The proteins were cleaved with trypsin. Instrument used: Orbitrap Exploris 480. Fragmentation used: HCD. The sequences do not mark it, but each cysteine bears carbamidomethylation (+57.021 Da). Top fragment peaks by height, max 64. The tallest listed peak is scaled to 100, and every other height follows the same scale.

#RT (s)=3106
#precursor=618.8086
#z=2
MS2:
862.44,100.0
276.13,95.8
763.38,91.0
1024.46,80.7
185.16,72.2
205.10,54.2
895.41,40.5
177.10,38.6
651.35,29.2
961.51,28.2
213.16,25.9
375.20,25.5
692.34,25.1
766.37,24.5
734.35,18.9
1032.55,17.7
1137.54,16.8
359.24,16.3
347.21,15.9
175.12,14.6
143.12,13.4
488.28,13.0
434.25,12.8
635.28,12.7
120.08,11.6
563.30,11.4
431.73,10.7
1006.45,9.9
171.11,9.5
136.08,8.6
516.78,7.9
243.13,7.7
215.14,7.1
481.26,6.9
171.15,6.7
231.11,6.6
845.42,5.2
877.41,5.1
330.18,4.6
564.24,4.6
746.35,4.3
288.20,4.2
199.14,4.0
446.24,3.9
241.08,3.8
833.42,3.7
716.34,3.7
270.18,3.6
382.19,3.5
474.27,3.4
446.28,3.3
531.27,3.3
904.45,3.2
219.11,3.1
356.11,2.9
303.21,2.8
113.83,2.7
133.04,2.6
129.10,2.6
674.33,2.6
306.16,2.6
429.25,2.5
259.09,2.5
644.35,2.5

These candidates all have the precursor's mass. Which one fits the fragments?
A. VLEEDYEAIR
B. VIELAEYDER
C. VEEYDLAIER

Pick A, VLEEDYEAIR.

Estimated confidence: confident
Fragment assignments: {"136.08": "immonium Y", "175.12": "y1", "185.16": "a2", "213.16": "b2", "288.20": "y2", "359.24": "y3", "488.28": "y4", "651.35": "y5", "766.37": "y6", "877.41": "y7-H2O", "895.41": "y7", "1006.45": "y8-H2O", "1024.46": "y8", "1137.54": "y9"}